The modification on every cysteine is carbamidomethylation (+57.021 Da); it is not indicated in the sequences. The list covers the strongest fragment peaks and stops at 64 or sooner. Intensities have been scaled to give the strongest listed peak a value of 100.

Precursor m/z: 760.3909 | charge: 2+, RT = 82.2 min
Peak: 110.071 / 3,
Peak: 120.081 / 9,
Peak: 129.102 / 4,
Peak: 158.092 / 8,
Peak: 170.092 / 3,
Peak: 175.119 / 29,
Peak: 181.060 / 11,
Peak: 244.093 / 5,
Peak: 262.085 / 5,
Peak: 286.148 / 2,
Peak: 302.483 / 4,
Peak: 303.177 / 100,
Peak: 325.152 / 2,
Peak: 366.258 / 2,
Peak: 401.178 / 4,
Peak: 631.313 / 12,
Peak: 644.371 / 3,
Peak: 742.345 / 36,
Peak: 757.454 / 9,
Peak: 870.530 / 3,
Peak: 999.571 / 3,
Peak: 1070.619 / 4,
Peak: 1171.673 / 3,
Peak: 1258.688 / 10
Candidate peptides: {"NM(+15.99)STAEIIEQIVR": 0.99}
Formula: C63H110N18O23S; Calculated mass: 1518.7712 Da; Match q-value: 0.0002; Neutral mass: 1518.767 Da
Fragment annotation:
175.119 → y(1)
1258.688 → y(11)
757.454 → y(6)
158.092 → y(1)-NH3
262.085 → b(2)
1070.619 → y(9)
644.371 → y(5)
1171.673 → y(10)

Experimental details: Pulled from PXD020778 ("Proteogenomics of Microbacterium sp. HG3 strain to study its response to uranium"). Taxonomy: Microbacterium sp. Conditions of this sample: strain: HG3. The proteins had been digested by trypsin. The peptides were measured on Q Exactive HF.